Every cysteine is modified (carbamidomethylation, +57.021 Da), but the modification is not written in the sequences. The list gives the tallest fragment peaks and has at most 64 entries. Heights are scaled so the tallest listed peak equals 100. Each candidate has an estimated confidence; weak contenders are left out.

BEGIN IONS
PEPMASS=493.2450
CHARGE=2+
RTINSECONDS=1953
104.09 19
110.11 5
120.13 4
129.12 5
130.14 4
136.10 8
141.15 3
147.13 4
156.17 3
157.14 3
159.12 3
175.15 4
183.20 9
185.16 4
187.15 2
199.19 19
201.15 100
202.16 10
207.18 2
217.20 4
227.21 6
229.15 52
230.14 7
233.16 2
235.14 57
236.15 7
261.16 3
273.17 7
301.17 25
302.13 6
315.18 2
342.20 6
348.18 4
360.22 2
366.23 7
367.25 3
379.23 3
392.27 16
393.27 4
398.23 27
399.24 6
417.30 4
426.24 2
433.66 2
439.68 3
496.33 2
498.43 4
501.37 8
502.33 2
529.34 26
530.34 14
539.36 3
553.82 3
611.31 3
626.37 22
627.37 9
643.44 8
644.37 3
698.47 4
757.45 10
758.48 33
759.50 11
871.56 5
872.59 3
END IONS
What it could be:
#1 DLMPHYPI 99%
Mods: none; Monoisotopic mass: 984.4739 Da; Precursor error: +1.6 ppm; Explained intensity: 43%; Cleavages seen: 4 of 7; Source protein: CMP/dCMP deaminase zinc-binding (Nmar_1471, A9A4R3); Position in protein: 113-120; Organism: Nitrosopumilus maritimus; Precursor neutral mass: 984.475 Da; Stretches of unproven order: D1-L2, Y6-I8
Peak assignments:
392.27  y_3
529.34  y_4
626.37  y_5
757.45  y_6
360.22  b_3
342.20  b_3-H2O
201.15  a_2
229.15  b_2 or y_2
104.09  immonium M
110.11  immonium H
136.10  immonium Y
393.27  y_3 isotope
627.37  y_5 isotope

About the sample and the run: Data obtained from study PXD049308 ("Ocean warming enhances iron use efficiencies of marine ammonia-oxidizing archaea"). The sample derives from Nitrosopumilus maritimus SCM1. Sample details: strain: SCM1; material: whole cells; medium: trace metal clean medium with 1 mM ammonia. Protease: trypsin. For these measurements the instrument was Orbitrap Fusion. Fragments were measured at unit resolution, so match them within 0.5 m/z.